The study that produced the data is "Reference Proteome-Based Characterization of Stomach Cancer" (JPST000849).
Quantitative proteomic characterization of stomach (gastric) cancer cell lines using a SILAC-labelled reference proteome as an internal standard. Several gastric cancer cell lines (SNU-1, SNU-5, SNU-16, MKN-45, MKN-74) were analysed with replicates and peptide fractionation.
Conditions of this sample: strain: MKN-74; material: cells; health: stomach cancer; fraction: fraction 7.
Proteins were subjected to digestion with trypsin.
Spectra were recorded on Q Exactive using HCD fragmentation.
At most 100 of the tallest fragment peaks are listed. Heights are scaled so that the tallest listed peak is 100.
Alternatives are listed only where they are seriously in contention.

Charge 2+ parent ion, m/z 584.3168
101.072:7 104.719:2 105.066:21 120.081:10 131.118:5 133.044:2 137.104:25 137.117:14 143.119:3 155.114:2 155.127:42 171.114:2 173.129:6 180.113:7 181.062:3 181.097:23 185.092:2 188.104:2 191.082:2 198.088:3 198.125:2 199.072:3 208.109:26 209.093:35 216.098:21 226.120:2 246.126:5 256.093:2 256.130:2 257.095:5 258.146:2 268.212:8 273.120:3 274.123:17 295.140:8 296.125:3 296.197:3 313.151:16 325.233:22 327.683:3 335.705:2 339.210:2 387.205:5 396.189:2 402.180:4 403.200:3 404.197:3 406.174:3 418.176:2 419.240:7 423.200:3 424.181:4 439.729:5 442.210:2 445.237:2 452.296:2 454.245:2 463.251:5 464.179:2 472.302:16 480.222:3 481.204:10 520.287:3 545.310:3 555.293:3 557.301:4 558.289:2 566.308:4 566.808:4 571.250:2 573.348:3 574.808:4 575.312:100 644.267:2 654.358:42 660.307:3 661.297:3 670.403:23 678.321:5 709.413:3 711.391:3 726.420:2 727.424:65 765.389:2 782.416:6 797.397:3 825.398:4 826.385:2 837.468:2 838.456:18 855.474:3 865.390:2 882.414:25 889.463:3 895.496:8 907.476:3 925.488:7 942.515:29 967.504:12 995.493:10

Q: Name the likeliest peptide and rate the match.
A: QPSQGPTFGIK[Label:13C(6)15N(2)] - 99%

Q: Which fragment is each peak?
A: {"a1+": 101.072, "immonium F": 120.081, "y1-H2O+": 137.117, "int GI-CO": 143.119, "y1+": 155.127, "int GI": 171.114, "int PS": 185.092, "int SQ-CO": 188.104, "int SQ-H2O": 198.088, "a2+": 198.125, "b2-H2O+": 208.109, "b2-NH3+": 209.093, "int SQ": 216.098, "b2+": 226.120, "int GPT": 256.130, "y2+": 268.212, "int SQG": 273.120, "b3-H2O+": 295.140, "b3-NH3+": 296.125, "b3+": 313.151, "y3+": 325.233, "y6++": 335.705, "int GPTF": 403.200, "y8-H2O++": 419.240, "b4-H2O+": 423.200, "b4-NH3+": 424.181, "y9-NH3++": 463.251, "y4+": 472.302, "b5-H2O+": 480.222, "b5-NH3+": 481.204, "y10++": 520.287, "y5+": 573.348, "prec-H2O++": 575.312, "y6+": 670.403, "b7-H2O+": 678.321, "y7-H2O+": 709.413, "y7+": 727.424, "b8-H2O+": 825.398, "y8-H2O+": 837.468, "y8-NH3+": 838.456, "b9-H2O+": 882.414, "y9-NH3+": 925.488, "y9+": 942.515, "b10-H2O+": 995.493}

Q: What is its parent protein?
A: C-1-tetrahydrofolate synthase, cytoplasmic (MTHFD1, P11586), residues 411 to 421.

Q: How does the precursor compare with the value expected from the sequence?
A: Against the calculated m/z of 584.3160, the error is +1.3 ppm.